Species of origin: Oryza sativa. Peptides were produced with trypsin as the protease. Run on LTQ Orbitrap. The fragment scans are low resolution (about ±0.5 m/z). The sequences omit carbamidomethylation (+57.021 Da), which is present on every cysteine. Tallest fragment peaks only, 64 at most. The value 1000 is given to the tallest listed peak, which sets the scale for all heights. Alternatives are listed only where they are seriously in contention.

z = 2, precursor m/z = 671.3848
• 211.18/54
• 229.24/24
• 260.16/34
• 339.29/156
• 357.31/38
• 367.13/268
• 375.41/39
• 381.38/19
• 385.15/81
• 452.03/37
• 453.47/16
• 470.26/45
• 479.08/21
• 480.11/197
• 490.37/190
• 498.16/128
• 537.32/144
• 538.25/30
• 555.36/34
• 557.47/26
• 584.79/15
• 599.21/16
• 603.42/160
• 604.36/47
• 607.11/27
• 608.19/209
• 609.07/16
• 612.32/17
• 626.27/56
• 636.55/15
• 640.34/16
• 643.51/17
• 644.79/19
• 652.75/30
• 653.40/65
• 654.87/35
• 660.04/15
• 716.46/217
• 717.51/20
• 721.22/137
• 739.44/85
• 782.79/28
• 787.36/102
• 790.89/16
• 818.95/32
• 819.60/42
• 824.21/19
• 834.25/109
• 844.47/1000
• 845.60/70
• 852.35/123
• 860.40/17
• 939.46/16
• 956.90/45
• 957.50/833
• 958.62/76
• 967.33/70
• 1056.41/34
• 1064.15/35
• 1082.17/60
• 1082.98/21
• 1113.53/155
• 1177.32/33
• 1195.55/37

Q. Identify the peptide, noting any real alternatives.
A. EVGVLGALLDDLK [99%]

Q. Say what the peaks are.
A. 211.18 (b2-H2O), 229.24 (b2), 260.16 (y2), 367.13 (b4-H2O), 375.41 (y3), 385.15 (b4), 480.11 (b5-H2O), 490.37 (y4), 498.16 (b5), 537.32 (b6-H2O), 538.25 (b6-H2O+i), 555.36 (b6), 557.47 (y11^2), 603.42 (y5), 604.36 (y5+i), 608.19 (b7-H2O), 609.07 (b7-H2O+i), 626.27 (b7), 716.46 (y6), 717.51 (y6+i), 721.22 (b8-H2O), 739.44 (b8), 787.36 (y7), 834.25 (b9-H2O), 844.47 (y8), 845.60 (y8+i), 852.35 (b9), 957.50 (y9), 958.62 (y9+i), 967.33 (b10), 1113.53 (y11)

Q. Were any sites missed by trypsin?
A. Count: 0.

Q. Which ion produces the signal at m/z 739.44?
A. What appears at m/z 739.44 is b8, namely the first 8 residues (EVGVLGAL), charge 1+.

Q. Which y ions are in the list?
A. y2, y3, y4, y5, y6, y7, y8, y9 and y11.